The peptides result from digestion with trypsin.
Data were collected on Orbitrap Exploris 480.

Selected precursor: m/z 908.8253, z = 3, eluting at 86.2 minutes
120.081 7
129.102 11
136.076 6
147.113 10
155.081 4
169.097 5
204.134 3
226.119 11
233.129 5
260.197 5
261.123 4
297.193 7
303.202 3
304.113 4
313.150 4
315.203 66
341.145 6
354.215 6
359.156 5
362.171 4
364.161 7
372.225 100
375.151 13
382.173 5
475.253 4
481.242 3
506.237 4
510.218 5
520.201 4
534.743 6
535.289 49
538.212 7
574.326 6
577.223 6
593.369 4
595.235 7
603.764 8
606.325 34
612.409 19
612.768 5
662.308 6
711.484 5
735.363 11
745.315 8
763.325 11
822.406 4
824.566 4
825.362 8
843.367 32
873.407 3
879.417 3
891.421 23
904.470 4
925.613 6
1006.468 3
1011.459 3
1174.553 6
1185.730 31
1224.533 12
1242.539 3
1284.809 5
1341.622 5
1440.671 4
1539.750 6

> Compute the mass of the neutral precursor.
Evaluating 3 × (m/z − 1.00728) gives 2723.454 Da.

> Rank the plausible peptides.
HTQEM(ox)SLPAGSSVVVPYTIVPLVVGK
Match confidence: 99%

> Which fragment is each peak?
* 129.102 = y1-H2O
* 136.076 = imm Y
* 147.113 = y1
* 204.134 = y2
* 226.119 = internal PAG
* 303.202 = y3
* 313.150 = internal PAGS
* 341.145 = internal TQE-H2O
* 359.156 = internal TQE
* 362.171 = internal PYT
* 475.253 = internal PYTI
* 506.237 = b9 2+
* 534.743 = b10 2+
* 574.326 = internal PYTIV
* 593.369 = y11 2+
* 612.409 = y6
* 612.768 = b12-H2O 2+
* 662.308 = b13-H2O 2+
* 711.484 = y7
* 824.566 = y8
* 825.362 = b7-H2O
* 843.367 = b7
* 891.421 = b17-H2O 2+
* 925.613 = y9
* 1011.459 = b9
* 1185.730 = y11
* 1224.533 = b12-H2O
* 1242.539 = b12
* 1284.809 = y12
* 1341.622 = b13
* 1440.671 = b14
* 1539.750 = b15

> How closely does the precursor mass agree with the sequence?
Since the calculated m/z is 908.8262, the error works out to -1.0 ppm.

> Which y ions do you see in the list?
y1, y2, y3, y6, y7, y8, y9, y11 and y12.